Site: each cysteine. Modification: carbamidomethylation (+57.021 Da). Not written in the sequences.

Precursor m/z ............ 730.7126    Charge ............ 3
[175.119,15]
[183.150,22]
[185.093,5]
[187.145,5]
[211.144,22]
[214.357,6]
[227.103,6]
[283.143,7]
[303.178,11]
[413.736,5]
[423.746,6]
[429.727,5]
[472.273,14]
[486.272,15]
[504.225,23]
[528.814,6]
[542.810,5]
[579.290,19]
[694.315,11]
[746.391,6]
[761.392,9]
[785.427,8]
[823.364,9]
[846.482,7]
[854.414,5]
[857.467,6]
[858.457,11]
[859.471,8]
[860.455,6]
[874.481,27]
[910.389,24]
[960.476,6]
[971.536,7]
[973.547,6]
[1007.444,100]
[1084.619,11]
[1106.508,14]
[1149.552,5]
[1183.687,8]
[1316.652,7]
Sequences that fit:
1. KFGKN(+0.98)GGAIPIVPSEDFEQR [80%]
Observed mass: 2189.116 Da
Annotated peaks: 175.119 is y1 | 183.150 is IP-CO internal | 185.093 is PS internal | 211.144 is IP internal | 303.178 is y2 | 486.272 is b10²⁺ | 504.225 is y8²⁺ | 542.810 is b11²⁺ | 579.290 is y4 | 694.315 is y5 | 761.392 is b8 | 823.364 is y6 | 846.482 is a9 | 874.481 is b9 | 910.389 is y7 | 971.536 is b10 | 1007.444 is y8 | 1084.619 is b11 | 1106.508 is y9 | 1183.687 is b12 | 1316.652 is y11

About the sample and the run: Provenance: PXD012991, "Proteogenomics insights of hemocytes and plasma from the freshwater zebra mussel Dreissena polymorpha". Sample from Dreissena polymorpha. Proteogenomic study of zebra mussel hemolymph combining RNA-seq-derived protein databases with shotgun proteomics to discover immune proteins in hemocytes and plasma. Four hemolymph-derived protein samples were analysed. Protease for the digest: trypsin. MS/MS acquired on Q Exactive.